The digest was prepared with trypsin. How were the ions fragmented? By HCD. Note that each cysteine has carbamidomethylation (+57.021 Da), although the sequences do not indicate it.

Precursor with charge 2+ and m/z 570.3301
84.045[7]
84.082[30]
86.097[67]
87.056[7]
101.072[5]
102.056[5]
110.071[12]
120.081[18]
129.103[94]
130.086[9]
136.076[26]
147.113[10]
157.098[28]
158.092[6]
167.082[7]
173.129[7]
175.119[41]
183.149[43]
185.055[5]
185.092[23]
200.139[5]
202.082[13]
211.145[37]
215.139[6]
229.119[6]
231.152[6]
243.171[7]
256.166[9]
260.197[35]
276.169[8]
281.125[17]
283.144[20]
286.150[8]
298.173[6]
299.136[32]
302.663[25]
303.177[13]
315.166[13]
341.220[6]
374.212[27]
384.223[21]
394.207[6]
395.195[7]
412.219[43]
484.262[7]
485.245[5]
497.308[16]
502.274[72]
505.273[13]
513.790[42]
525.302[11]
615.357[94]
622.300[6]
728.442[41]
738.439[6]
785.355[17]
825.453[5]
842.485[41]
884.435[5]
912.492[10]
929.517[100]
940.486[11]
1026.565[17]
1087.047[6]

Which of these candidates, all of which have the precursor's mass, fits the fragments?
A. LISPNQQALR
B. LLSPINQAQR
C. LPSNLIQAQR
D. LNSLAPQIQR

Answer: C
Matched b and y ion counts: 5 for A, 6 for B, 14 for C and 5 for D.

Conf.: almost certain, 99%
Peak labels:
  84.05 immonium Q-NH3
  86.10 immonium L/I
  87.06 immonium N
  101.07 immonium Q
  157.10 int(PS-CO)
  158.09 y1-NH3
  167.08 int(PS-H2O)
  175.12 y1
  183.15 a2
  185.09 int(PS)
  202.08 int(SN)
  211.15 b2
  281.13 int(PSN-H2O)
  286.15 y2-NH3
  298.17 b3
  299.14 int(PSN)
  303.18 y2
  315.17 int(SNL)
  341.22 int(NLI)
  374.21 y3
  384.22 a4
  394.21 b4-H2O
  395.20 b4-NH3
  412.22 b4
  484.26 y4-H2O
  485.25 y4-NH3
  497.31 a5
  502.27 y4
  505.27 y9-NH3^2+
  513.79 y9^2+
  525.30 b5
  615.36 y5
  728.44 y6
  825.45 y7-NH3
  842.49 y7
  912.49 y8-NH3
  929.52 y8
  1026.57 y9